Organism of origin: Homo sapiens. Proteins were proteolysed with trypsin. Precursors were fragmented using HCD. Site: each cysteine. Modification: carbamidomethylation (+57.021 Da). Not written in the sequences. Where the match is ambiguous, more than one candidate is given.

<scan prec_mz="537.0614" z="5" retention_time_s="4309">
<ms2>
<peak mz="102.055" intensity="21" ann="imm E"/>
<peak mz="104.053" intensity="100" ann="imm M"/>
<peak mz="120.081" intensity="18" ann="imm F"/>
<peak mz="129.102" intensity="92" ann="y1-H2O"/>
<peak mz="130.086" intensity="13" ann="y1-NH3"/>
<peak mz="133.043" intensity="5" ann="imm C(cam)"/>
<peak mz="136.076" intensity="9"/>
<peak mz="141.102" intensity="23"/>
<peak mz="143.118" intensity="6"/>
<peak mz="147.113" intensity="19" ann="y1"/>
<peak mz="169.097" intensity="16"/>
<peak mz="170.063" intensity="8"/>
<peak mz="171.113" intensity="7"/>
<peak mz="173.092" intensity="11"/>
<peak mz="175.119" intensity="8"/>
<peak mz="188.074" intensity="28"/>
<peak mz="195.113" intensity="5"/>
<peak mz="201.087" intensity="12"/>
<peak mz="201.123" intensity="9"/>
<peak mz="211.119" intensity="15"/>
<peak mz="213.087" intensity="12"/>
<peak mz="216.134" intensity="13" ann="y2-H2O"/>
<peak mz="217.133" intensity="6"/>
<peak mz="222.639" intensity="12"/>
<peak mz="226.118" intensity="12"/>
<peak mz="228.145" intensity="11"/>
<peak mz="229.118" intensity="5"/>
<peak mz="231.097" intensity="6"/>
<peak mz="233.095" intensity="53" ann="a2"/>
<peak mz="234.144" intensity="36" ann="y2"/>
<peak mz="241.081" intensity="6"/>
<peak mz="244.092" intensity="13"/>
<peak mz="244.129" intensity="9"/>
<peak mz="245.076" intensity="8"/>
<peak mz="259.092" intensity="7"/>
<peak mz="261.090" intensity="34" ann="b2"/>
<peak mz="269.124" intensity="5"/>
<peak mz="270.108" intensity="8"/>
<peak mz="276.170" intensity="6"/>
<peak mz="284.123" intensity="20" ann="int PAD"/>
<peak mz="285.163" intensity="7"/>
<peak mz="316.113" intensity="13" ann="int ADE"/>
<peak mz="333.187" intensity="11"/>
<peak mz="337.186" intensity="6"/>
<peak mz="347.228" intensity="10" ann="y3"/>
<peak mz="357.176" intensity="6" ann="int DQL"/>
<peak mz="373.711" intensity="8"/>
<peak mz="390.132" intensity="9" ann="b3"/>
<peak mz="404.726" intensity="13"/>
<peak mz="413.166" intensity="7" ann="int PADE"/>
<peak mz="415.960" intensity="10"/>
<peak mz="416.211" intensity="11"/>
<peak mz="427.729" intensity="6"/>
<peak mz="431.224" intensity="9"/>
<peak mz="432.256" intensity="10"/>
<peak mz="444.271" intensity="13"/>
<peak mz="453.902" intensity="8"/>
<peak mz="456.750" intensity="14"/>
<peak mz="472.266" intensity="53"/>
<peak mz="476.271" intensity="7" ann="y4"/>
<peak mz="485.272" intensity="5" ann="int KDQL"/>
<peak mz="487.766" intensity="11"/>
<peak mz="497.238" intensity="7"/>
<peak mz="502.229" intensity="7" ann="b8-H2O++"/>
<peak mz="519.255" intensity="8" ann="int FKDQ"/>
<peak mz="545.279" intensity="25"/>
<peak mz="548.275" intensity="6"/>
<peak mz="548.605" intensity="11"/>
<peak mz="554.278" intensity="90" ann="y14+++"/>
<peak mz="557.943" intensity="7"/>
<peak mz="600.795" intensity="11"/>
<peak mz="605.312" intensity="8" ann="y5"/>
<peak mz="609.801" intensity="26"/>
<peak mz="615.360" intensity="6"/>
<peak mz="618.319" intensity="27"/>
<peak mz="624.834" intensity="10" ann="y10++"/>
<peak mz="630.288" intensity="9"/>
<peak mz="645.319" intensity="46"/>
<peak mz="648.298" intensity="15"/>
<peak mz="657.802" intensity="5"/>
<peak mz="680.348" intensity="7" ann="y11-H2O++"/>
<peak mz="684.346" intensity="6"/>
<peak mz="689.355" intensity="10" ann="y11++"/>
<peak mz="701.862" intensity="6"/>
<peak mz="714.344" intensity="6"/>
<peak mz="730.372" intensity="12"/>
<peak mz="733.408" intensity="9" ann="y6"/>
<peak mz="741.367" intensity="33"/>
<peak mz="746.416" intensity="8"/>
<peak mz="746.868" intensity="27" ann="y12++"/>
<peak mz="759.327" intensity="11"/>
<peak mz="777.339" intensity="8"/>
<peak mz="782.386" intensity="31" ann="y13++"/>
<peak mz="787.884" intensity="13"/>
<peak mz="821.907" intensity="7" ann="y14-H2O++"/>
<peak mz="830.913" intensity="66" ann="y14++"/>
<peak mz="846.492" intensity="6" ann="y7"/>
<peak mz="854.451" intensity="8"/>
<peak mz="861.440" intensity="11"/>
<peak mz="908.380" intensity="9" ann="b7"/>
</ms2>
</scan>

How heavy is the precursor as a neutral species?
2680.271 Da, i.e. (m/z − 1.00728) × 5.

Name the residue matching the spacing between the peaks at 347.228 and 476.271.
The residue matching the gap of 129.043 is glutamate (E), residue mass 129.043.

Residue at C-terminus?
K, that is, lysine.

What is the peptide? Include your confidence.
* MEEFKDQLPADECNKLKEEISK (prob. 99%)

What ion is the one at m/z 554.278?
m/z 554.278 represents y14+++, namely the last 14 residues (PADECNKLKEEISK), charge 3+.

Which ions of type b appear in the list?
b2, b3 and b7.

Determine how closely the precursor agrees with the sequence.
The expected m/z is 537.0618, making the error -0.7 ppm.